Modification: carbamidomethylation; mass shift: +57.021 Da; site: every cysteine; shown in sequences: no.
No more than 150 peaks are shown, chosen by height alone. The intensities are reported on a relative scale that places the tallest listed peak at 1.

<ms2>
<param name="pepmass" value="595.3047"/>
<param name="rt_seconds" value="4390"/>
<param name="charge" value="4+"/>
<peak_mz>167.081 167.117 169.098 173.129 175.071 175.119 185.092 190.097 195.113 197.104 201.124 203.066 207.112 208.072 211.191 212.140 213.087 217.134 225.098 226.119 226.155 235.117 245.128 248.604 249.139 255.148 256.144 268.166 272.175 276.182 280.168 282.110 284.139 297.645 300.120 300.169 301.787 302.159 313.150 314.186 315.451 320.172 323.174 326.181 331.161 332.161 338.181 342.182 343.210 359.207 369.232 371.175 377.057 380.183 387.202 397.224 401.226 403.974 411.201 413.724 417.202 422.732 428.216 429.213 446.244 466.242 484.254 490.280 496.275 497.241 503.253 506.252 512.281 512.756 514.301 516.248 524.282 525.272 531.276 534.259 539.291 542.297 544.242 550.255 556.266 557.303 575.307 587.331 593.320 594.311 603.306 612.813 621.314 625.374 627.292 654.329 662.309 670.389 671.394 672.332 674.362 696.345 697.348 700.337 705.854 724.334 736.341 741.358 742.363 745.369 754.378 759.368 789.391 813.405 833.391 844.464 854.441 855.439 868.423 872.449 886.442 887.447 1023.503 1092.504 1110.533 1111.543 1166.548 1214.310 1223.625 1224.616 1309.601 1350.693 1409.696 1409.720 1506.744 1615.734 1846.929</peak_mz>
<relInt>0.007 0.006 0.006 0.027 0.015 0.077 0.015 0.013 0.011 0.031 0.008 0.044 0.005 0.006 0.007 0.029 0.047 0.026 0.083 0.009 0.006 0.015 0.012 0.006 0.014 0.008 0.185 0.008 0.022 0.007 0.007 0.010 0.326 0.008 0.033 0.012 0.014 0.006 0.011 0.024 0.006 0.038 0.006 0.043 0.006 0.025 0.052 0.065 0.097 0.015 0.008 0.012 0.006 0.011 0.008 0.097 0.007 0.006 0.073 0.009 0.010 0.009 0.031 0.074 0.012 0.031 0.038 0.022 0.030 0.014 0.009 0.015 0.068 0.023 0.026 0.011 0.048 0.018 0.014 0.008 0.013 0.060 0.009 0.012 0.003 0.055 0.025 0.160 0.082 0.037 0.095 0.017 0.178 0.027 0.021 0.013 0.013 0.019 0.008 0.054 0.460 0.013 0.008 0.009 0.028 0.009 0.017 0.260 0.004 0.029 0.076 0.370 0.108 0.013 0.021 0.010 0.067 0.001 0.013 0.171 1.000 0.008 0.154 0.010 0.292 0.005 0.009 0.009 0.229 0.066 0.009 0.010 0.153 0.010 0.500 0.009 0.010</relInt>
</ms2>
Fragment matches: y1 at 175.119 | y3 at 343.210 | y4 at 490.280 | y5 at 587.331 | y6 at 674.362 | y7 at 789.391 | y8 at 886.442 | y9 at 1023.503 | y10 at 1110.533 | y11 at 1223.625 | y12 at 1409.696 | y13 at 1506.744 | b2 at 203.066 | b3 at 331.161 | b4 at 428.216 | b5 at 525.272 | b6 at 672.332 | b7 at 759.368 | b7++ at 380.183 | b8 at 872.449 | y3-NH3 at 326.181 | y8-H2O at 868.423 | y9-H2O++ at 503.253 | y11-H2O++ at 603.306 | y12-H2O++ at 696.345 | y13-NH3++ at 745.369 | b3-H2O at 313.150 | b6-H2O at 654.329 | b7-H2O at 741.358 | b8-H2O at 854.441 | a2 at 175.071 | SP-H2O internal at 167.081 | PP-CO internal at 167.117 | PA internal at 169.098 | SL-CO internal at 173.129 | SP internal at 185.092 | PP internal at 195.113 | SH-CO internal at 197.104 | SL internal at 201.124 | PD internal at 213.087 | PF-CO internal at 217.134 | SH internal at 225.098 | KP internal at 226.155 | PF internal at 245.128 | PW-CO internal at 256.144 | WL-CO internal at 272.175 | PDS-H2O internal at 282.110 | PW internal at 284.139 | PDS internal at 300.120 | WL internal at 300.169 | LSH-H2O internal at 320.172 | PFS internal at 332.161 | LSH internal at 338.181 | PPF internal at 342.182 | WLS internal at 387.202 | LPW internal at 397.224 | PPFS internal at 429.213 | SLPW internal at 484.254 | PPFSL internal at 542.297 | PDSPF internal at 544.242 | PWLSH internal at 621.314 | b7-H2O iso1 at 742.363 | b8-H2O iso1 at 855.439 | y8 iso1 at 887.447 | y10 iso1 at 1111.543
Likeliest peptide: SDKPPFSLPWLSHPDSPFPAR
Conf.: confident, 99%
Other possibilities: -
Modified residues: none; Matched intensity: 82%; Cleavages seen: 18 of 20; Protein match: ubiquitinyl hydrolase 1 (SMACR_12609, A0A8S8ZXM1); Location: 248-268; Species: Sordaria macrospora; Neutral mass: 2377.190 Da

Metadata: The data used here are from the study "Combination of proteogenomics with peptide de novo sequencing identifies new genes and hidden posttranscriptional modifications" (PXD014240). Sample species: Sordaria macrospora. Protease used: trypsin.